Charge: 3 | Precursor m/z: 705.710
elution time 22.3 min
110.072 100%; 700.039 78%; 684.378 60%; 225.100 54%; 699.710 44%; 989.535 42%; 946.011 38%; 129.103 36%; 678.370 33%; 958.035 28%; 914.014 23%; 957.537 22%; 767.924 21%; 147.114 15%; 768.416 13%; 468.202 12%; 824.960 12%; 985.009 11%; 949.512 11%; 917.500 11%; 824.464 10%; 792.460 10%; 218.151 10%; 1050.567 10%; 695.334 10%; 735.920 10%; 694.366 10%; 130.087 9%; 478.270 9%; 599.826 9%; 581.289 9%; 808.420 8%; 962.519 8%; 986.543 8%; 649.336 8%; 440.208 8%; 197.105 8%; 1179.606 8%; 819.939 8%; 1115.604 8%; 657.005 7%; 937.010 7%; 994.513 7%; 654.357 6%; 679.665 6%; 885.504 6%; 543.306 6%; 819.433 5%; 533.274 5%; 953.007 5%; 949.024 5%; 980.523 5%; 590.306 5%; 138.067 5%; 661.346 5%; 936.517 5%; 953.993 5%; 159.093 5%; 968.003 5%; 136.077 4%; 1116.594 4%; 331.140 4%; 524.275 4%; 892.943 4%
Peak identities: 147.114 is y1; 218.151 is y2; 478.270 is y4; 949.512 is y8; 1050.567 is y9; 1179.606 is y10; 590.306 is y10++; 654.357 is y11++; 767.924 is y14++; 824.464 is y15++; 917.500 is y16++; 946.011 is y17++; 989.535 is y18++; 225.100 is b2; 468.202 is b4; 581.289 is b5; 695.334 is b7; 808.420 is b8; 936.517 is b9; 533.274 is b10++; 819.433 is b15++; 892.943 is b16++; 985.009 is b18++; 129.103 is y1-H2O; 130.087 is y1-NH3; 735.920 is y14-CH4SO++; 792.460 is y15-CH4SO++; 885.504 is y16-CH4SO++; 914.014 is y17-CH4SO++; 937.010 is y17-H2O++; 957.537 is y18-CH4SO++; 980.523 is y18-H2O++; 524.275 is b10-H2O++; 197.105 is a2; 440.208 is a4; 684.378 is precursor-CH4SO+++; 699.710 is precursor-H2O+++; 700.039 is precursor-NH3+++; 331.140 is internal-SGW; 110.072 is Imm-H; 159.093 is Imm-W; 819.939 is b15++ isotope; 824.960 is y15++ isotope; 958.035 is y18-CH4SO++ isotope
Top hit: HSGWIGGLKETSLRDM(+15.99)LAK [99%]
Formula: C92H151N27O28S | Monoisotopic mass: 2114.0943 Da | Matched intensity: 83% | Cleavages seen: 14 of 18 | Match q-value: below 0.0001 | Measured neutral mass: 2114.108 Da | Residues the ladder does not order: S12-D15

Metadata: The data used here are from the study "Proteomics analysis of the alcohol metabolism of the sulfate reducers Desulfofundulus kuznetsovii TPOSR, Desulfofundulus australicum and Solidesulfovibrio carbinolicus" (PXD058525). Recorded for this sample: material: cells; genotype: wild type; treatment: electron donor: ethanol; dose: 20 mM; medium: sulfate basal medium with cobalt and vitamin B12; time: mid-exponential phase. Proteolytic enzyme: trypsin. The mass spectrometer used was Orbitrap Exploris 480, with HCD as the fragmentation method.